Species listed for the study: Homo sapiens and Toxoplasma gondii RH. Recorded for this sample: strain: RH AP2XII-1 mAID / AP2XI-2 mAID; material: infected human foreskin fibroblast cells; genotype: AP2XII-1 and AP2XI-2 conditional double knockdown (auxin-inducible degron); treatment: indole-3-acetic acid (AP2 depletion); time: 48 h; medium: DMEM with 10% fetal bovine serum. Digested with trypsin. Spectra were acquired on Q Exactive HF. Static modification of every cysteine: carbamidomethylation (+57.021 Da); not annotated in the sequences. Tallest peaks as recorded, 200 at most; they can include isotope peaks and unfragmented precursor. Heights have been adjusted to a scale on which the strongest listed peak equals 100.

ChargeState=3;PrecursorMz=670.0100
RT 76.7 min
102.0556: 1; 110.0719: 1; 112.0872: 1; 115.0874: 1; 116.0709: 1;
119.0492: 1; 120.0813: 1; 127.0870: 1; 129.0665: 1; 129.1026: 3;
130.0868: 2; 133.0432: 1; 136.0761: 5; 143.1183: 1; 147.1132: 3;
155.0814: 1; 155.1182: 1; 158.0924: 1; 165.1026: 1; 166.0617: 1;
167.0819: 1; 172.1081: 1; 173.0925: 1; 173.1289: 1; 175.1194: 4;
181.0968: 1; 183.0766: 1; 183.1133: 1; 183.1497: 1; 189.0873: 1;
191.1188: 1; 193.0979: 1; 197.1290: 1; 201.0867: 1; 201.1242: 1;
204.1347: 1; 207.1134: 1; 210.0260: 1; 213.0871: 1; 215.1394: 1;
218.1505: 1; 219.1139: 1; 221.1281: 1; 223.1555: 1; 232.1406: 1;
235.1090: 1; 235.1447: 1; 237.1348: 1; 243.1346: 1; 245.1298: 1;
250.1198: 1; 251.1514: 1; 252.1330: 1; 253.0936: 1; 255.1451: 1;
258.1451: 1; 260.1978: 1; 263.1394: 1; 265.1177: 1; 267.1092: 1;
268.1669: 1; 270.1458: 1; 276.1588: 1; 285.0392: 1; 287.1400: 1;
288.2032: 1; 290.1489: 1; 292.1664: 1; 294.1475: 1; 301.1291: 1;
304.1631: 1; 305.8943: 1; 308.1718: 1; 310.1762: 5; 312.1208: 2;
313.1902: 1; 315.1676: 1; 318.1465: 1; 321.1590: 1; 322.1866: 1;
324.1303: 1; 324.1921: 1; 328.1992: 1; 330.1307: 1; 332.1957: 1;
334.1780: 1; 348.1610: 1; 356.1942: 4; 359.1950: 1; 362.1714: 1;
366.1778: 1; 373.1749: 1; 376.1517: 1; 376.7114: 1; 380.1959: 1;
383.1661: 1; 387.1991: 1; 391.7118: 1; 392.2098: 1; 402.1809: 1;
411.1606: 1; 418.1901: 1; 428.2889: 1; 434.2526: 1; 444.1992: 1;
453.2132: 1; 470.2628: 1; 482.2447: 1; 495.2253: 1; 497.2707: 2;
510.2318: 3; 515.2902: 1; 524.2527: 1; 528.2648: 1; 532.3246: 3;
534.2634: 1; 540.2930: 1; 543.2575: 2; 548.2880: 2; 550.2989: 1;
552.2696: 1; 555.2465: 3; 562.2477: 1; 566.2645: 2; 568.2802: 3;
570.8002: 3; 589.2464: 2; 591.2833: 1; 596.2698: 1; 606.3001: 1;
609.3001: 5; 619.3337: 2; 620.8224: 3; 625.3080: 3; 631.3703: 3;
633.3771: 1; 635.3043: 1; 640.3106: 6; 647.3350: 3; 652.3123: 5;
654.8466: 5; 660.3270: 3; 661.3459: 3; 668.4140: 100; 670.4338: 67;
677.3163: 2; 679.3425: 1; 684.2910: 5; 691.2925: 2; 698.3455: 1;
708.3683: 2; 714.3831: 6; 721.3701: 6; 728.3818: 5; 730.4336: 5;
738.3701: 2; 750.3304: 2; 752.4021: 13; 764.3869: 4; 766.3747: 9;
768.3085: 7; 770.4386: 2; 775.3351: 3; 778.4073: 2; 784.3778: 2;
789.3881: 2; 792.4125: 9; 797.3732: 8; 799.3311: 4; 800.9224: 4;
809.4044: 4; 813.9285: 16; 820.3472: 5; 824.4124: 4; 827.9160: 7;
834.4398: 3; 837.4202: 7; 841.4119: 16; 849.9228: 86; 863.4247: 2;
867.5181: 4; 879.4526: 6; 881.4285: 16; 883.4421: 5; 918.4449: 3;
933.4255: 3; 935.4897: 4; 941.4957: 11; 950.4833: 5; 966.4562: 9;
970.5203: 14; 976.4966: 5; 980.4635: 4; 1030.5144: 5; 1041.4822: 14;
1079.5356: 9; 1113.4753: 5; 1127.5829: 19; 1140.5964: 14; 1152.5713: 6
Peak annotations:
147.1132  y1 +K
310.1762  y2 +Y
918.4449  y8
568.2802  b5
766.3747  b7 +TP
837.4202  b8 +A
497.2707  b9^2+ +R
619.3337  b11^2+ +PF
654.8466  b12^2+ +A
728.3818  b13^2+ +F
792.4125  b15^2+ +AG
849.9228  b16^2+ +D
129.1026  y1-H2O
130.0868  y1-NH3
292.1664  y2-H2O
661.3459  y12-H2O^2+
652.3123  b6-NH3
976.4966  b9-NH3
841.4119  b16-NH3^2+
540.2930  a5
252.1330  int TPA-H2O
270.1458  int TPA
290.1489  int AFA
102.0556  imm(E)
112.0872  imm(R-NH3)
120.0813  imm(F)
136.0761  imm(Y)
Peptide call: RGPQETPARPFAFAGDYK
Assignment confidence: 0.99
Also possible: none
Intensity explained: 24%
Bonds covered: 11 of 17
Precursor neutral mass: 2007.008 Da
Stretches of unproven order: R1-E5, T6-P7, A14-G15
Another precursor seems to contribute: VVSDAHVEELLK, charge 2, m/z 669.87; its peaks: y2 260.1978, b6 609.3001, y5 631.3703, b7 708.3683, y6 730.4336, b9 966.4562, b10 1079.5356, y10 1140.5964